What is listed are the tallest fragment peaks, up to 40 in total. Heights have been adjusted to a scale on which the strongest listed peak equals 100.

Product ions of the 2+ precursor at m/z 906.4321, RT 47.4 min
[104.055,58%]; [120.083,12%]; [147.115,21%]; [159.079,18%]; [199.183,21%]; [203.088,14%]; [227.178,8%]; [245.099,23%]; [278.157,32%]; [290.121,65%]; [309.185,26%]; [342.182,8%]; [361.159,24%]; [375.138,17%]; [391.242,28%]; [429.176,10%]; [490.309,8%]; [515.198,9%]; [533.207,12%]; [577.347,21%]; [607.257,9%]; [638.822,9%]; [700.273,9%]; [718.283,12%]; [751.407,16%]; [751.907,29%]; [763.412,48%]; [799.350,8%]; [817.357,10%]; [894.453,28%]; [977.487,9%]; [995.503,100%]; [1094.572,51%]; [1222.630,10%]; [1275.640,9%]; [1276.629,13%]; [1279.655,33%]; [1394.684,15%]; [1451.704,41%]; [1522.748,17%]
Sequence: SAMAGDGQVTMGESVIMK
Posterior probability: 0.99
PTMs: none
Theoretical neutral mass: 1810.8263 Da
Explained intensity: 76%
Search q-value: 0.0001
Source protein: ATP-dependent protease subunit HslV (hslV, A0AAW9K8L6)
Position in protein: 18-35
Protein's organism: Carnobacterium maltaromaticum
Order not fixed by the main ion series: S1-A2, G12-E13
Labelled peaks: imm. M = 104.055, y1 = 147.115, b2 = 159.079, int. AM = 203.088, y2 = 278.157, b3 = 290.121, b4 = 361.159, int. MAGD = 375.138, y3 = 391.242, y4 = 490.309, b6-H2O = 515.198, b6 = 533.207, y5 = 577.347, y7 = 763.412, b9-H2O = 799.350, b9 = 817.357, y8 = 894.453, y9-H2O = 977.487, y9 = 995.503, y10 = 1094.572, y11 = 1222.630, y12 = 1279.655, y13 = 1394.684, y14 = 1451.704, y15 = 1522.748

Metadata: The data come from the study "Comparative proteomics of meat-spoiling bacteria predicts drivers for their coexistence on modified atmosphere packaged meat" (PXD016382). Sample details: material: bacterial cells; medium: meat simulation medium; time: exponential growth phase. The proteins were cleaved with trypsin. Spectra were recorded on Q Exactive HF-X using HCD fragmentation.